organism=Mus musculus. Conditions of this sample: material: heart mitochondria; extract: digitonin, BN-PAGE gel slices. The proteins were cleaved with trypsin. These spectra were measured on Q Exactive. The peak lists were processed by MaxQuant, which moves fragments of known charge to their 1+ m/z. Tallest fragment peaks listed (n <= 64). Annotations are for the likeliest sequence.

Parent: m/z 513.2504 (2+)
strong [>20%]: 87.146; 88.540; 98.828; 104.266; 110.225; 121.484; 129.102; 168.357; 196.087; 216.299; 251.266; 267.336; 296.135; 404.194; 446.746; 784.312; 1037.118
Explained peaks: 784.312 y6
Suggested sequence: KLYNNTSW
Est. probability: 0.40
Could also be: another sequence or form [0.60]